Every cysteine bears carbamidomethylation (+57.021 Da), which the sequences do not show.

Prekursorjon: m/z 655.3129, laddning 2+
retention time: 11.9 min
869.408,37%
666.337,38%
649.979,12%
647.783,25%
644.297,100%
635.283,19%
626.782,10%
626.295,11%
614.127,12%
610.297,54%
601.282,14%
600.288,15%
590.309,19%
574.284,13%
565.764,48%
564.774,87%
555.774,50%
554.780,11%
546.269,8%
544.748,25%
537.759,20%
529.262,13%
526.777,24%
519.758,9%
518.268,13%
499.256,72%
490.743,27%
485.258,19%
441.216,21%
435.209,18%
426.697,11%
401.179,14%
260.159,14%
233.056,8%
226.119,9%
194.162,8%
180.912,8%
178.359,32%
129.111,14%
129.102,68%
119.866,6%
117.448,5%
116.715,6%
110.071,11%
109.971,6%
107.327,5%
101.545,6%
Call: REDKDPQKMY
P(correct): 99%
Other candidates: none in contention
Modified residues: none
Monoisotopic mass: 1308.6132 Da
Precursor error: -1.5 ppm
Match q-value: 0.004
Source protein: Neutrophil gelatinase-associated lipocalin (LCN2, P80188)
Position in protein: 63-72
Organism: Homo sapiens
Precursor neutral mass: 1308.611 Da
Order not shown by the fragments: R1-D3, P6-Q7
Fragment matches: y3+ 441.216, y5+ 666.337, b3+ 401.179, b4+ 529.262, b5+ 644.297, b7+ 869.408, b7++ 435.209, b8++ 499.256, b9++ 564.774, b5-H2O+ 626.295, b7-NH3++ 426.697, b8-NH3++ 490.743, b9-H2O++ 555.774, a1+ 129.111, internal-PQ 226.119

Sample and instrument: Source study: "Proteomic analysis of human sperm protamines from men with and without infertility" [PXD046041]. Derived from Homo sapiens. Experimental condition: material: sperm; extract: acid-extracted protamines, gel bands of protamine 1 and 2. Peptides were generated by digestion with chymotrypsin. The mass spectrometer used for acquisition was Orbitrap Fusion Lumos.